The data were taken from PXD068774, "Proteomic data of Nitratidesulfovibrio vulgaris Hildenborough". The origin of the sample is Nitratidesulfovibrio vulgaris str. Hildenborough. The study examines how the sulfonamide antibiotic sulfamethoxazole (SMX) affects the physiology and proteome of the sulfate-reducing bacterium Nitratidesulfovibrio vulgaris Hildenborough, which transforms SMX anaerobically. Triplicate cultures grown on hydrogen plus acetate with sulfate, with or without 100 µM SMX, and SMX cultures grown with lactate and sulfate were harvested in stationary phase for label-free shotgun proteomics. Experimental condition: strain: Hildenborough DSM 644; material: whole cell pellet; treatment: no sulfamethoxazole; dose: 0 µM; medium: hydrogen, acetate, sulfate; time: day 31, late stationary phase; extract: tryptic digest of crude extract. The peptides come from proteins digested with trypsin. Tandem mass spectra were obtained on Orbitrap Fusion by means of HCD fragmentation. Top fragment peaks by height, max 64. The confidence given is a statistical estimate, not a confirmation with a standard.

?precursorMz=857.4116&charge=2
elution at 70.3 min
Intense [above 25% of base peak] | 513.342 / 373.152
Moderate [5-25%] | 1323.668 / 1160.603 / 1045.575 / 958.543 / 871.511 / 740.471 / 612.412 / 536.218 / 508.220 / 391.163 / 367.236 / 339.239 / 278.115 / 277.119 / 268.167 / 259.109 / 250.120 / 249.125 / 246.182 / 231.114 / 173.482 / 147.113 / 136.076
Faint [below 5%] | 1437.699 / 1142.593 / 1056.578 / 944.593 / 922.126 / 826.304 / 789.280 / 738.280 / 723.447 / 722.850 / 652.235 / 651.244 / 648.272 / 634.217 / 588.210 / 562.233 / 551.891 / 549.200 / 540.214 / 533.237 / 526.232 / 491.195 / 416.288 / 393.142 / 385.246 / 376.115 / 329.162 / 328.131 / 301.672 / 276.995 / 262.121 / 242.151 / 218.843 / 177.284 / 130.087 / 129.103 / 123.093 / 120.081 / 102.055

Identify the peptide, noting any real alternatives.
EFNYDSSMQVPGIVK
Conf.: confident, 99%

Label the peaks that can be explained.
513.342 → y5
373.152 → b3-H2O
1045.575 → y10
1160.603 → y11
249.125 → a2
612.412 → y6
958.543 → y9
367.236 → int. VPGI
246.182 → y2
259.109 → b2-H2O
871.511 → y8
268.167 → int. PGI
277.119 → b2
391.163 → b3
1323.668 → y12
740.471 → y7
250.120 → int. NY-CO
147.113 → y1
136.076 → Imm-Y
278.115 → int. NY
536.218 → b4-H2O
651.244 → b5-H2O
416.288 → y4
393.142 → int. NYD
738.280 → b6-H2O
129.103 → y1-H2O
262.121 → int. FN
723.447 → y7-NH3
1437.699 → y13
120.081 → Imm-F
1142.593 → y11-H2O
540.214 → int. FNYD
130.087 → y1-NH3
102.055 → a1

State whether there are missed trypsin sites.
There are none.

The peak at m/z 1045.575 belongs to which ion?
What appears at m/z 1045.575 is y10, namely the last 10 residues (SSMQVPGIVK), charge 1+.

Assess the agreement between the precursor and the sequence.
Computed m/z 857.4113, giving +0.4 ppm error.

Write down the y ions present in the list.
y1, y2, y4, y5, y6, y7, y8, y9, y10, y11, y12 and y13.